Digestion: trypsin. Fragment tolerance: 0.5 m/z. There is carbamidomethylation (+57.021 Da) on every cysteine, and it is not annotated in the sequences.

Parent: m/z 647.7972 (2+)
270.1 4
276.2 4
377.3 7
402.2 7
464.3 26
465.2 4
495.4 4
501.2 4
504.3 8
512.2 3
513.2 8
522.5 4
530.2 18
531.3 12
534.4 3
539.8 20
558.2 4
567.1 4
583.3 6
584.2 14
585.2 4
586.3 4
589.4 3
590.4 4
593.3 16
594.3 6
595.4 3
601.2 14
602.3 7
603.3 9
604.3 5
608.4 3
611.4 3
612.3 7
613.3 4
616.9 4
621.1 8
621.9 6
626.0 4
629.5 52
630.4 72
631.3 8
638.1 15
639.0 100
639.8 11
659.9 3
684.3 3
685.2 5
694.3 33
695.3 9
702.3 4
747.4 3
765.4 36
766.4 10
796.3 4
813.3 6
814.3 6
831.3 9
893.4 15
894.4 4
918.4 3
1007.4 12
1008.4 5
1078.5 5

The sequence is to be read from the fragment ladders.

The 2+ precursor ion, m/z 647.7972, has neutral mass 1293.580 Da.

The y series goes from the C-terminus, and its starting value is water plus a proton (19.018):
y2 276.2: +257.2 = a gap consistent with A + W, or C(+57.02) + P, or E + K/Q, or R + T
y3 377.3: +101.1 = T
y4 464.3: +87.0 = S
y5 593.3: +129.0 = E
y6 694.3: +101.0 = T
y7 765.4: +71.1 = A
y8 893.4: +128.0 = K/Q
y9 1007.4: +114.0 = N
y10 1078.5: +71.1 = A
Difference between MH+ and the last y ion: 216.1 = a gap consistent with D + T, or E + S

b series read N-terminus first; origin at a proton (1.007):
b(n) 402.2: +401.2 = a gap, left open
b(n) 530.2: +128.0 = K/Q
b(n) 601.2: +71.0 = A
b(n) 702.3: +101.1 = T
b(n) 831.3: +129.0 = E
b(n) 918.4: +87.1 = S
Step from the final b ion to the whole peptide (MH+ - H2O): 358.2 = a gap, left open

Result: [216.1 Da]AN(K/Q)ATEST[257.2 Da], incomplete where a mass is shown.

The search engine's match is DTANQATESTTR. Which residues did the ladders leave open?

216.1 = DT (calculated 216.075)
257.2 = TR (calculated 257.149)
The whole peptide comes to 1293.580 Da, against 1293.580 measured.

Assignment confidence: 99%
Peak assignments:
  270.1 b3-H2O+
  276.2 y2+
  377.3 y3+
  402.2 b4+
  464.3 y4+
  465.2 y4+ 13C
  504.3 y9++
  512.2 b5-H2O+
  513.2 b5-NH3+
  530.2 b5+
  539.8 y10++
  583.3 b6-H2O+
  584.2 b6-NH3+
  585.2 b6-NH3+ 13C
  590.4 y11++
  593.3 y5+
  594.3 y5+ 13C
  601.2 b6+
  602.3 b6+ 13C
  639.0 prec-H2O++
  684.3 b7-H2O+
  685.2 b7-NH3+
  694.3 y6+
  695.3 y6+ 13C
  702.3 b7+
  747.4 y7-H2O+
  765.4 y7+
  766.4 y7+ 13C
  813.3 b8-H2O+
  814.3 b8-NH3+
  831.3 b8+
  893.4 y8+
  894.4 y8+ 13C
  918.4 b9+
  1007.4 y9+
  1008.4 y9+ 13C
  1078.5 y10+